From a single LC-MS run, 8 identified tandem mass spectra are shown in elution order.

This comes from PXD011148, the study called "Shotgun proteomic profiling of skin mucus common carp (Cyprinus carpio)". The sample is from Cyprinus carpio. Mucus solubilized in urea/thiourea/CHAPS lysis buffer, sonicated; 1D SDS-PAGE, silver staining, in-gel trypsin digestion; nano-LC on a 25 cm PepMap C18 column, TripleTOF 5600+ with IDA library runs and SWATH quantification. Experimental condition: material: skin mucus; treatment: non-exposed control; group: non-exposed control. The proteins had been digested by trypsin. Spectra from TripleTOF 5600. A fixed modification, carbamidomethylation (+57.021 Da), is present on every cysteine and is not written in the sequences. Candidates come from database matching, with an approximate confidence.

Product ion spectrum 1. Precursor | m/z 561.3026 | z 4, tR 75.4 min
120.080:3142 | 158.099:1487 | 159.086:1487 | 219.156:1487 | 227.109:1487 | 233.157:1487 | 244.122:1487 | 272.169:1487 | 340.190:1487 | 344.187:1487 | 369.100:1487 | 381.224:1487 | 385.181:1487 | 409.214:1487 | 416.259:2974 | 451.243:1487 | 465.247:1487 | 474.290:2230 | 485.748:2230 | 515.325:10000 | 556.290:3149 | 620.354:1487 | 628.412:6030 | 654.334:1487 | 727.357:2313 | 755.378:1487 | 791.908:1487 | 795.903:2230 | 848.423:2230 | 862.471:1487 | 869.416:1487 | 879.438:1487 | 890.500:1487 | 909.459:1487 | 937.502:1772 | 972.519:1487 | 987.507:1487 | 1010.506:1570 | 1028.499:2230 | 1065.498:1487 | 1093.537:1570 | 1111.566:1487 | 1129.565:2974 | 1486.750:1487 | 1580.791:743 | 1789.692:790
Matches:
- LSSFQHQVTTLEDQIVQLR [good]
Mass error: +2.6 ppm | Cleavages seen: 5 of 18
Identified fragments:
120.080:3142 = Imm-F | 158.099:1487 = unknown | 159.086:1487 = unknown | 219.156:1487 = unknown | 227.109:1487 = unknown | 233.157:1487 = unknown | 244.122:1487 = unknown | 272.169:1487 = unknown | 340.190:1487 = unknown | 344.187:1487 = unknown | 369.100:1487 = unknown | 381.224:1487 = unknown | 385.181:1487 = unknown | 409.214:1487 = unknown | 416.259:2974 = y3 | 451.243:1487 = unknown | 465.247:1487 = unknown | 474.290:2230 = unknown | 485.748:2230 = unknown | 515.325:10000 = y4 | 556.290:3149 = b10-H2O^2 | 620.354:1487 = unknown | 628.412:6030 = y5 | 654.334:1487 = unknown | 727.357:2313 = unknown | 755.378:1487 = unknown | 791.908:1487 = unknown | 795.903:2230 = unknown | 848.423:2230 = unknown | 862.471:1487 = unknown | 869.416:1487 = unknown | 879.438:1487 = unknown | 890.500:1487 = unknown | 909.459:1487 = b8-H2O | 937.502:1772 = unknown | 972.519:1487 = unknown | 987.507:1487 = unknown | 1010.506:1570 = b9-H2O | 1028.499:2230 = b9 | 1065.498:1487 = unknown | 1093.537:1570 = unknown | 1111.566:1487 = b10-H2O | 1129.565:2974 = b10 | 1486.750:1487 = unknown | 1580.791:743 = unknown | 1789.692:790 = unknown

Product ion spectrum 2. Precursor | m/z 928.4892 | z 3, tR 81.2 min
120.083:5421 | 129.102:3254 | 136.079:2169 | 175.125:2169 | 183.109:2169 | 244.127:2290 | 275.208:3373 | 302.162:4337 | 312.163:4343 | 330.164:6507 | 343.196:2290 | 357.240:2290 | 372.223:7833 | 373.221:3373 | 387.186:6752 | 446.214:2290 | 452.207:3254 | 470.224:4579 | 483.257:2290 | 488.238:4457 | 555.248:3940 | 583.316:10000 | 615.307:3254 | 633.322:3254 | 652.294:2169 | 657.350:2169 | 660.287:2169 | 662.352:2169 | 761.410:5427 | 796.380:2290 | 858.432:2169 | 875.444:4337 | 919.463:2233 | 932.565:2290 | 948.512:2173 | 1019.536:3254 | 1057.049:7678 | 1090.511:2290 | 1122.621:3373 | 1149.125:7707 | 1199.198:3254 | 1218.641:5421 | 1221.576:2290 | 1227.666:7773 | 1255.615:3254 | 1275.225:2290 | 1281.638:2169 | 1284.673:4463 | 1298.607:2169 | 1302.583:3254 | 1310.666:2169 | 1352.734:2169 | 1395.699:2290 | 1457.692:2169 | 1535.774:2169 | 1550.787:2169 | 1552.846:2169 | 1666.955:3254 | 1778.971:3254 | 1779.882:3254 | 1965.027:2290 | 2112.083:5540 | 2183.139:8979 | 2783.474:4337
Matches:
- [Acetyl]-SSLGTLAFDEYGRPFIIIKDQDKK [good]
Mass error: -3.0 ppm | Cleavages seen: 9 of 23
Identified fragments:
120.083:5421 = Imm-F | 129.102:3254 = y1-H2O | 136.079:2169 = Imm-Y | 175.125:2169 = unknown | 183.109:2169 = unknown | 244.127:2290 = int(KD) | 275.208:3373 = y2 | 302.162:4337 = unknown | 312.163:4343 = unknown | 330.164:6507 = b3 | 343.196:2290 = int(GTLA) | 357.240:2290 = unknown | 372.223:7833 = y3-H2O | 373.221:3373 = unknown | 387.186:6752 = b4 | 446.214:2290 = unknown | 452.207:3254 = unknown | 470.224:4579 = b5-H2O | 483.257:2290 = unknown | 488.238:4457 = b5 | 555.248:3940 = unknown | 583.316:10000 = b6-H2O | 615.307:3254 = y5-H2O | 633.322:3254 = y5 | 652.294:2169 = unknown | 657.350:2169 = unknown | 660.287:2169 = unknown | 662.352:2169 = unknown | 761.410:5427 = y6 | 796.380:2290 = unknown | 858.432:2169 = unknown | 875.444:4337 = unknown | 919.463:2233 = unknown | 932.565:2290 = unknown | 948.512:2173 = unknown | 1019.536:3254 = unknown | 1057.049:7678 = unknown | 1090.511:2290 = unknown | 1122.621:3373 = unknown | 1149.125:7707 = unknown | 1199.198:3254 = unknown | 1218.641:5421 = y21-H2O^2 | 1221.576:2290 = unknown | 1227.666:7773 = y21^2 | 1255.615:3254 = unknown | 1275.225:2290 = unknown | 1281.638:2169 = unknown | 1284.673:4463 = unknown | 1298.607:2169 = unknown | 1302.583:3254 = unknown | 1310.666:2169 = b23-NH3^2 | 1352.734:2169 = unknown | 1395.699:2290 = unknown | 1457.692:2169 = unknown | 1535.774:2169 = unknown | 1550.787:2169 = unknown | 1552.846:2169 = unknown | 1666.955:3254 = unknown | 1778.971:3254 = unknown | 1779.882:3254 = b16-NH3 | 1965.027:2290 = y16 | 2112.083:5540 = y17 | 2183.139:8979 = y18 | 2783.474:4337 = unknown

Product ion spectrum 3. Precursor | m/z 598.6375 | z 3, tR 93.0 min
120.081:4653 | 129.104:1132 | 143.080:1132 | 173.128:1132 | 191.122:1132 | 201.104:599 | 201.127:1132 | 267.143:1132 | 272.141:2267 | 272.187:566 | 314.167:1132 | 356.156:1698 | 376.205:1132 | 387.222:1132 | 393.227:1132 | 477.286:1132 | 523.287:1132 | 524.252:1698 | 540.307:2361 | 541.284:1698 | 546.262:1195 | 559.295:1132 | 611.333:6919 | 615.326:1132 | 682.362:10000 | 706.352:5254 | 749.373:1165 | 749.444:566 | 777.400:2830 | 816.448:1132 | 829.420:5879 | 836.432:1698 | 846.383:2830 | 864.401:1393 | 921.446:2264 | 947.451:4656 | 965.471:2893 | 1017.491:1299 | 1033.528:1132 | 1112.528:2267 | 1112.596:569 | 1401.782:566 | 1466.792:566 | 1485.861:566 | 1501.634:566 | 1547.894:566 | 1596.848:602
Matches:
- DRTVSFASTFAAFFAR [good]
Mass error: +0.6 ppm | Cleavages seen: 7 of 15
Identified fragments:
120.081:4653 = Imm-F | 129.104:1132 = unknown | 143.080:1132 = unknown | 173.128:1132 = unknown | 191.122:1132 = unknown | 201.104:599 = unknown | 201.127:1132 = unknown | 267.143:1132 = unknown | 272.141:2267 = b2 | 272.187:566 = unknown | 314.167:1132 = unknown | 356.156:1698 = b3-NH3 | 376.205:1132 = y3-NH3 | 387.222:1132 = unknown | 393.227:1132 = y3 | 477.286:1132 = unknown | 523.287:1132 = unknown | 524.252:1698 = unknown | 540.307:2361 = unknown | 541.284:1698 = b5-H2O | 546.262:1195 = unknown | 559.295:1132 = unknown | 611.333:6919 = y5 | 615.326:1132 = unknown | 682.362:10000 = y6 | 706.352:5254 = b6 | 749.373:1165 = unknown | 749.444:566 = unknown | 777.400:2830 = b7 | 816.448:1132 = unknown | 829.420:5879 = y7 | 836.432:1698 = unknown | 846.383:2830 = unknown | 864.401:1393 = unknown | 921.446:2264 = unknown | 947.451:4656 = b9-H2O | 965.471:2893 = b9 | 1017.491:1299 = unknown | 1033.528:1132 = unknown | 1112.528:2267 = b10 | 1112.596:569 = unknown | 1401.782:566 = unknown | 1466.792:566 = unknown | 1485.861:566 = unknown | 1501.634:566 = unknown | 1547.894:566 = unknown | 1596.848:602 = unknown

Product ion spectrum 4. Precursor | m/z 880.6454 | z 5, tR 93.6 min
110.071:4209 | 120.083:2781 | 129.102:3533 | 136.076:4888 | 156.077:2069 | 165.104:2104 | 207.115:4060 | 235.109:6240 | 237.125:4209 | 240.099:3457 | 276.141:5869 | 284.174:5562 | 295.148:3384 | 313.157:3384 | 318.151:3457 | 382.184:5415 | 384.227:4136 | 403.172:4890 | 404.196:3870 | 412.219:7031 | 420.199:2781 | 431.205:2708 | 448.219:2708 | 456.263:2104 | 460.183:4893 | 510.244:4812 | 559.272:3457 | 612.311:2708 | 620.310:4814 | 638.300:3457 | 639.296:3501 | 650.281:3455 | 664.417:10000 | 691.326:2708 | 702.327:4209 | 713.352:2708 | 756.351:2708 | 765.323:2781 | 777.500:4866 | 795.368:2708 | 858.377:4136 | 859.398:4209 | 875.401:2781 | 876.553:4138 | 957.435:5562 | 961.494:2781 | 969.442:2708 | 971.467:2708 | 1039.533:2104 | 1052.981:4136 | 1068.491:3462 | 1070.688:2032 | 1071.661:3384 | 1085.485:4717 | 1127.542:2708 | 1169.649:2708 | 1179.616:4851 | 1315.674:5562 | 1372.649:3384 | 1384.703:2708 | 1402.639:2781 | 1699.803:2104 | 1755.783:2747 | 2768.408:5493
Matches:
- AYFQQYGVQYTAVIPTNVFGPHDNFNIEDGHVLPGLIHK [good]
Mass error: +1.0 ppm | Cleavages seen: 10 of 38
Identified fragments:
110.071:4209 = Imm-H | 120.083:2781 = Imm-F | 129.102:3533 = y1-H2O | 136.076:4888 = Imm-Y | 156.077:2069 = unknown | 165.104:2104 = unknown | 207.115:4060 = a2 | 235.109:6240 = b2 | 237.125:4209 = unknown | 240.099:3457 = unknown | 276.141:5869 = unknown | 284.174:5562 = y2 | 295.148:3384 = unknown | 313.157:3384 = unknown | 318.151:3457 = unknown | 382.184:5415 = unknown | 384.227:4136 = unknown | 403.172:4890 = unknown | 404.196:3870 = int(FQQ) | 412.219:7031 = int(PTNV) | 420.199:2781 = unknown | 431.205:2708 = unknown | 448.219:2708 = int(QYGV) | 456.263:2104 = unknown | 460.183:4893 = unknown | 510.244:4812 = b4 | 559.272:3457 = unknown | 612.311:2708 = unknown | 620.310:4814 = unknown | 638.300:3457 = b5 | 639.296:3501 = unknown | 650.281:3455 = unknown | 664.417:10000 = y6 | 691.326:2708 = unknown | 702.327:4209 = unknown | 713.352:2708 = unknown | 756.351:2708 = unknown | 765.323:2781 = unknown | 777.500:4866 = y7 | 795.368:2708 = unknown | 858.377:4136 = b7 | 859.398:4209 = unknown | 875.401:2781 = unknown | 876.553:4138 = y8 | 957.435:5562 = b8 | 961.494:2781 = unknown | 969.442:2708 = unknown | 971.467:2708 = unknown | 1039.533:2104 = unknown | 1052.981:4136 = unknown | 1068.491:3462 = b9-NH3 | 1070.688:2032 = unknown | 1071.661:3384 = unknown | 1085.485:4717 = b9 | 1127.542:2708 = unknown | 1169.649:2708 = unknown | 1179.616:4851 = unknown | 1315.674:5562 = unknown | 1372.649:3384 = unknown | 1384.703:2708 = unknown | 1402.639:2781 = b12-H2O | 1699.803:2104 = unknown | 1755.783:2747 = unknown | 2768.408:5493 = unknown

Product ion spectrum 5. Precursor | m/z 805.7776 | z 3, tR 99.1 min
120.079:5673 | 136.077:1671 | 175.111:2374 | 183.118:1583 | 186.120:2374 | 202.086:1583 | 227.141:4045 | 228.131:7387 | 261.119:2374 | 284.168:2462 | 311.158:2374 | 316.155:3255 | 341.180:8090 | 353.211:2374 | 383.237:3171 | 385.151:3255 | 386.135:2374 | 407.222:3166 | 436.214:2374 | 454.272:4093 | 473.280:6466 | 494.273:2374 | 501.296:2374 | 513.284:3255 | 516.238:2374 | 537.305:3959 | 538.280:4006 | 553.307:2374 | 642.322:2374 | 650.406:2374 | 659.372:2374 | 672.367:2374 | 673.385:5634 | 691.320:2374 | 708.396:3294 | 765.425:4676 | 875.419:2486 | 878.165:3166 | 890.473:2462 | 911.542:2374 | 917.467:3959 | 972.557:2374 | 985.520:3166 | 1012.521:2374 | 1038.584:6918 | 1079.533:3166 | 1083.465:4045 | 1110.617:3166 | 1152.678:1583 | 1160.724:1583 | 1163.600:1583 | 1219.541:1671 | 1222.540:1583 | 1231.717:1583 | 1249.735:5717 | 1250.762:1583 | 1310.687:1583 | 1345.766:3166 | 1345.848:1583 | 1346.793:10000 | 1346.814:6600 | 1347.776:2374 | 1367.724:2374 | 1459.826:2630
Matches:
- [Acetyl]-ALNLTINSSNPPLGALLTAEHVK [good]
Mass error: -2.5 ppm | Cleavages seen: 7 of 22
Identified fragments:
120.079:5673 = unknown | 136.077:1671 = unknown | 175.111:2374 = unknown | 183.118:1583 = unknown | 186.120:2374 = unknown | 202.086:1583 = unknown | 227.141:4045 = b2 | 228.131:7387 = unknown | 261.119:2374 = unknown | 284.168:2462 = unknown | 311.158:2374 = unknown | 316.155:3255 = unknown | 341.180:8090 = b3 | 353.211:2374 = unknown | 383.237:3171 = y3 | 385.151:3255 = unknown | 386.135:2374 = unknown | 407.222:3166 = unknown | 436.214:2374 = unknown | 454.272:4093 = b4 | 473.280:6466 = unknown | 494.273:2374 = y4-H2O | 501.296:2374 = unknown | 513.284:3255 = unknown | 516.238:2374 = unknown | 537.305:3959 = b5-H2O | 538.280:4006 = b5-NH3 | 553.307:2374 = unknown | 642.322:2374 = unknown | 650.406:2374 = unknown | 659.372:2374 = unknown | 672.367:2374 = unknown | 673.385:5634 = y13^2 | 691.320:2374 = unknown | 708.396:3294 = unknown | 765.425:4676 = b7-NH3 | 875.419:2486 = unknown | 878.165:3166 = unknown | 890.473:2462 = unknown | 911.542:2374 = unknown | 917.467:3959 = unknown | 972.557:2374 = unknown | 985.520:3166 = unknown | 1012.521:2374 = unknown | 1038.584:6918 = y10 | 1079.533:3166 = unknown | 1083.465:4045 = unknown | 1110.617:3166 = unknown | 1152.678:1583 = unknown | 1160.724:1583 = unknown | 1163.600:1583 = unknown | 1219.541:1671 = unknown | 1222.540:1583 = unknown | 1231.717:1583 = y12-NH3 | 1249.735:5717 = unknown | 1250.762:1583 = unknown | 1310.687:1583 = unknown | 1345.766:3166 = y13 | 1345.848:1583 = unknown | 1346.793:10000 = unknown | 1346.814:6600 = unknown | 1347.776:2374 = unknown | 1367.724:2374 = unknown | 1459.826:2630 = y14

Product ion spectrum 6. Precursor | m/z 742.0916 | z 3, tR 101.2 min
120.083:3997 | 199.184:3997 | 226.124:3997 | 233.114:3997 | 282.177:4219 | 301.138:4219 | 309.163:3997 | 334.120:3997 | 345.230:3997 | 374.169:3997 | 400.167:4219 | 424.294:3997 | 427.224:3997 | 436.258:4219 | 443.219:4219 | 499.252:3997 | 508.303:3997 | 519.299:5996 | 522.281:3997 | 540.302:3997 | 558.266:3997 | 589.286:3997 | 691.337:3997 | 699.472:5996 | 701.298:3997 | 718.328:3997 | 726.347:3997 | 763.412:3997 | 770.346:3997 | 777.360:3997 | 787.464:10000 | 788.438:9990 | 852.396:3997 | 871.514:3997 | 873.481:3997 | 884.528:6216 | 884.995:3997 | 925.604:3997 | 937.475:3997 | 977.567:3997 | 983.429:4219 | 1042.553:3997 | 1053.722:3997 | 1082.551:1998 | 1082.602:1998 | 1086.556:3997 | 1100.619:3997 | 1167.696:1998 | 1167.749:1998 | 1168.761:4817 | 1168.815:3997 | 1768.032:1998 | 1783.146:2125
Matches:
- SALNAAGMNLNNKILQLLGLR [good]
Mass error: +0.4 ppm | Cleavages seen: 6 of 20
Identified fragments:
120.083:3997 = unknown | 199.184:3997 = unknown | 226.124:3997 = unknown | 233.114:3997 = unknown | 282.177:4219 = unknown | 301.138:4219 = unknown | 309.163:3997 = unknown | 334.120:3997 = unknown | 345.230:3997 = y3 | 374.169:3997 = unknown | 400.167:4219 = unknown | 424.294:3997 = unknown | 427.224:3997 = unknown | 436.258:4219 = unknown | 443.219:4219 = unknown | 499.252:3997 = unknown | 508.303:3997 = unknown | 519.299:5996 = unknown | 522.281:3997 = unknown | 540.302:3997 = unknown | 558.266:3997 = unknown | 589.286:3997 = unknown | 691.337:3997 = unknown | 699.472:5996 = unknown | 701.298:3997 = unknown | 718.328:3997 = unknown | 726.347:3997 = unknown | 763.412:3997 = b15^2 | 770.346:3997 = unknown | 777.360:3997 = unknown | 787.464:10000 = unknown | 788.438:9990 = unknown | 852.396:3997 = unknown | 871.514:3997 = unknown | 873.481:3997 = unknown | 884.528:6216 = y16^2 | 884.995:3997 = unknown | 925.604:3997 = y8 | 937.475:3997 = unknown | 977.567:3997 = unknown | 983.429:4219 = unknown | 1042.553:3997 = unknown | 1053.722:3997 = y9 | 1082.551:1998 = unknown | 1082.602:1998 = unknown | 1086.556:3997 = unknown | 1100.619:3997 = unknown | 1167.696:1998 = unknown | 1167.749:1998 = y10 | 1168.761:4817 = unknown | 1168.815:3997 = unknown | 1768.032:1998 = y16 | 1783.146:2125 = unknown

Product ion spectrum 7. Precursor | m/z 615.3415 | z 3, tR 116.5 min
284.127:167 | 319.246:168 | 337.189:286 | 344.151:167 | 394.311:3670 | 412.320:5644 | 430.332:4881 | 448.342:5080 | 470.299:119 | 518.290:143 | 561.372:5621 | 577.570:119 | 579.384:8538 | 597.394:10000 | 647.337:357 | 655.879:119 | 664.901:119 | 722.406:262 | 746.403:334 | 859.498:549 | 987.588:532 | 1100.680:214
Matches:
- EATVDEVIKIVEELTR [good]
Mass error: +4.8 ppm | Cleavages seen: 8 of 15
Identified fragments:
284.127:167 = b3-H2O | 319.246:168 = unknown | 337.189:286 = unknown | 344.151:167 = unknown | 394.311:3670 = unknown | 412.320:5644 = unknown | 430.332:4881 = unknown | 448.342:5080 = unknown | 470.299:119 = unknown | 518.290:143 = y4 | 561.372:5621 = unknown | 577.570:119 = unknown | 579.384:8538 = unknown | 597.394:10000 = unknown | 647.337:357 = y5 | 655.879:119 = y11-H2O^2 | 664.901:119 = y11^2 | 722.406:262 = y12^2 | 746.403:334 = y6 | 859.498:549 = y7 | 987.588:532 = y8 | 1100.680:214 = y9

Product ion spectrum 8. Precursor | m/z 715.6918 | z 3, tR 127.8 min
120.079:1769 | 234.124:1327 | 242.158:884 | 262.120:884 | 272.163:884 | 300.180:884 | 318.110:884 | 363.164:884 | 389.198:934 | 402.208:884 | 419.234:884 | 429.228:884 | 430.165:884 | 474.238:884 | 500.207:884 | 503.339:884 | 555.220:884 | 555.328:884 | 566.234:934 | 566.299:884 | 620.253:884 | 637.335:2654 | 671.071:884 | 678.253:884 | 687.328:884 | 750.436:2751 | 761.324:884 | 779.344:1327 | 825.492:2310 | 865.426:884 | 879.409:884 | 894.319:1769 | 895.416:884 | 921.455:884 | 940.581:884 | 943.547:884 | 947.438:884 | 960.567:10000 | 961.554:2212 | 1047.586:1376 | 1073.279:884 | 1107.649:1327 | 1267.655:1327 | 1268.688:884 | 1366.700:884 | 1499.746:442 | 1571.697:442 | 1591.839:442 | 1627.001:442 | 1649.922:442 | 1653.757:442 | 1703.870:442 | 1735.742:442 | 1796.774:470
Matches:
- NFTMADVVCFPIIAFFPR [firm]
Mass error: -2.4 ppm | Cleavages seen: 10 of 17
Identified fragments:
120.079:1769 = Imm-F | 234.124:1327 = a2 | 242.158:884 = unknown | 262.120:884 = b2 | 272.163:884 = unknown | 300.180:884 = unknown | 318.110:884 = int(MAD) | 363.164:884 = b3 | 389.198:934 = unknown | 402.208:884 = y3-NH3 | 419.234:884 = y3 | 429.228:884 = unknown | 430.165:884 = unknown | 474.238:884 = unknown | 500.207:884 = unknown | 503.339:884 = unknown | 555.220:884 = unknown | 555.328:884 = unknown | 566.234:934 = unknown | 566.299:884 = y4 | 620.253:884 = unknown | 637.335:2654 = y5 | 671.071:884 = unknown | 678.253:884 = unknown | 687.328:884 = unknown | 750.436:2751 = y6 | 761.324:884 = b7-H2O | 779.344:1327 = b7 | 825.492:2310 = unknown | 865.426:884 = unknown | 879.409:884 = unknown | 894.319:1769 = unknown | 895.416:884 = unknown | 921.455:884 = unknown | 940.581:884 = unknown | 943.547:884 = y8-NH3 | 947.438:884 = unknown | 960.567:10000 = y8 | 961.554:2212 = unknown | 1047.586:1376 = unknown | 1073.279:884 = unknown | 1107.649:1327 = y9 | 1267.655:1327 = y10 | 1268.688:884 = unknown | 1366.700:884 = unknown | 1499.746:442 = unknown | 1571.697:442 = unknown | 1591.839:442 = unknown | 1627.001:442 = unknown | 1649.922:442 = unknown | 1653.757:442 = unknown | 1703.870:442 = unknown | 1735.742:442 = unknown | 1796.774:470 = unknown